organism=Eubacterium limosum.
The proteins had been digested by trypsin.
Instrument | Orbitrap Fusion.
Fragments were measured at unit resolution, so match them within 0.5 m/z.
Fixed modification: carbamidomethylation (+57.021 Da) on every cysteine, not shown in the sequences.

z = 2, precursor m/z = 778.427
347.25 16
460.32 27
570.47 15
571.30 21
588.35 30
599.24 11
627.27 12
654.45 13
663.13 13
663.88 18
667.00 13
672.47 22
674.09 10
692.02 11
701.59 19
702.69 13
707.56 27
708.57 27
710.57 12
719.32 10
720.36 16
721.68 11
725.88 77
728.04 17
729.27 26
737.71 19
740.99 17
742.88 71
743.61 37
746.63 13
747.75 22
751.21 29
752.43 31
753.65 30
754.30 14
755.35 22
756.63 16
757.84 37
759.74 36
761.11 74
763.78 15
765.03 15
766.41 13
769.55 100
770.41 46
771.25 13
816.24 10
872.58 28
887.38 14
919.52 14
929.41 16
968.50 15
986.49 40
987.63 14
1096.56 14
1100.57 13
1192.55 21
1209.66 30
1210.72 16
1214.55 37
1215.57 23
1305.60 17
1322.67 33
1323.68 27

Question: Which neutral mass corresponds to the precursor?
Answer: M = (m/z − 1.00728) × 2 = 1554.839 Da.

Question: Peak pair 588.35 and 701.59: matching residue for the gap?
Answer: The gap is 113.24, which matches leucine or isoleucine (L/I), residue mass 113.08.

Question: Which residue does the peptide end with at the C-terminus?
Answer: The residue is lysine (K).

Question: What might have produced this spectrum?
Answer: VLENNGGGNIQIISK
How sure: very high, 99%

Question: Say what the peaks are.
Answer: 347.25 [y3] | 460.32 [y4] | 570.47 [b5 or y5-18] | 571.30 [y5-17] | 588.35 [y5] | 599.24 [a6] | 627.27 [b6] | 672.47 [y13^2] | 701.59 [y6] | 769.55 [precursor-18^2] | 872.58 [y8] | 929.41 [y9] | 968.50 [b10] | 986.49 [y10] | 987.63 [y10 M+1] | 1096.56 [b11] | 1100.57 [y11] | 1192.55 [b12-17] | 1209.66 [b12] | 1210.72 [b12 M+1] | 1214.55 [y12] | 1215.57 [y12 M+1] | 1305.60 [b13-17] | 1322.67 [b13] | 1323.68 [b13 M+1]

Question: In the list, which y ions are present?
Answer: y3, y4, y5, y6, y8, y9, y10, y11, y12 and y13.

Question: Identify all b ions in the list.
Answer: b6, b10, b11, b12 and b13.

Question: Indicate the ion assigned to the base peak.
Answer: Identity of m/z 769.55: precursor-18^2 - the whole peptide after loss of water.

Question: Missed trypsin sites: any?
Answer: Zero missed sites.